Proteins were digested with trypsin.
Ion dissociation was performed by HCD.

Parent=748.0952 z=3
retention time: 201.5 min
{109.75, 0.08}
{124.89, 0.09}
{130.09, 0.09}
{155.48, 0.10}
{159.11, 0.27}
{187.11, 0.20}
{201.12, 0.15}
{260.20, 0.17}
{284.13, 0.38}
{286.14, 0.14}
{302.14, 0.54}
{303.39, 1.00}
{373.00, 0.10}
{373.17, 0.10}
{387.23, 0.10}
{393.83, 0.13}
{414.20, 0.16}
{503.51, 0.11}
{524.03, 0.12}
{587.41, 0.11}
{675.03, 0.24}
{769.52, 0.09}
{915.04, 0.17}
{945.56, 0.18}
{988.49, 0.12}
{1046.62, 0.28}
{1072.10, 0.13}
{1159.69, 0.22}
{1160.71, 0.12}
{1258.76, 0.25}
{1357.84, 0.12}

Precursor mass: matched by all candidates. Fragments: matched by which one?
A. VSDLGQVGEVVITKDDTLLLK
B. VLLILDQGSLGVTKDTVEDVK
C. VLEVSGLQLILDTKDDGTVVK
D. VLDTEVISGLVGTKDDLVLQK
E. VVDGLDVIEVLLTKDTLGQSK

Candidate A.

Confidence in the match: confident
Fragment ions: y2 at 260.20; y5 at 587.41; y8 at 945.56; y9 at 1046.62; y10 at 1159.69; y11 at 1258.76; y12 at 1357.84; y20(2+) at 1072.10; b2 at 187.11; b3 at 302.14; y1-NH3 at 130.09; b3-H2O at 284.13; a2 at 159.11; DLG internal at 286.14; SDLG internal at 373.17; DLGQ internal at 414.20